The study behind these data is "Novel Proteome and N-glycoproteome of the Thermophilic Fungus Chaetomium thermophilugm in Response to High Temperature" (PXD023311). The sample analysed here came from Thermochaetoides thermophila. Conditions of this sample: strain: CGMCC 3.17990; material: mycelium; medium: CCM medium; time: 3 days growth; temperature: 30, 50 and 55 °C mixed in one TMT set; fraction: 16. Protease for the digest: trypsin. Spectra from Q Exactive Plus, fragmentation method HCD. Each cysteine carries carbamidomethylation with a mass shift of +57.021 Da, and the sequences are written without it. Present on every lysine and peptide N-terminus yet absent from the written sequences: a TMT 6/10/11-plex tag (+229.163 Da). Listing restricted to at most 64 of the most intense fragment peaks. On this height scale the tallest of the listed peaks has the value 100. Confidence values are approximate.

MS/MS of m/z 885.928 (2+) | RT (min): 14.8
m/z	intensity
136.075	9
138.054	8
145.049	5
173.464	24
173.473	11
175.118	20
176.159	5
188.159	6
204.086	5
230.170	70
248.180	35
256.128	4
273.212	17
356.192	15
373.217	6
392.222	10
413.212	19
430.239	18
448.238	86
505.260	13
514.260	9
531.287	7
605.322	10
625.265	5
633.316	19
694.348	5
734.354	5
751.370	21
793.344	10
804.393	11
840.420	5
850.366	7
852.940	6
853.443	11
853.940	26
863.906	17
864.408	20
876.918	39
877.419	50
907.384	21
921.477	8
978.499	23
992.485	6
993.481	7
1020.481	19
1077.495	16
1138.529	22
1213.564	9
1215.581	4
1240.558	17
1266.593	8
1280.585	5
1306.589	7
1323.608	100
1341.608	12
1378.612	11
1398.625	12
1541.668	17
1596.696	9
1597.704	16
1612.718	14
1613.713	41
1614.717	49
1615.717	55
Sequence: W(diox)GQCGGIGYTGPTR
Confidence: strong
Modified residues: dioxidation on W1; Molecular formula: C73[13C]4H116N21[15N]O24S; Cleavages seen: 12 of 13; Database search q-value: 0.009; Species: Chaetomium thermophilum; Precursor neutral mass: 1769.841 Da
Peak identities: 136.08 immonium Y | 175.12 y1 | 230.17 intact tag | 256.13 int. TGP | 356.19 y3-NH3 | 373.22 y3 | 413.21 y4-NH3 | 430.24 y4 | 448.24 b1 | 505.26 b2 | 514.26 y5-NH3 | 531.29 y5 | 605.32 a3 | 633.32 b3 | 694.35 y6 | 751.37 y7 | 793.34 b4 | 850.37 b5 | 876.92 precursor-H2O²⁺ | 877.42 precursor-H2O²⁺+i | 907.38 b6 | 921.48 y9 | 978.50 y10 | 992.49 a7 | 993.48 a7+i | 1020.48 b7 | 1077.50 b8 | 1138.53 y11 | 1240.56 b9 | 1266.59 y12 | 1306.59 y13-NH3 | 1323.61 y13 | 1341.61 b10 | 1398.63 b11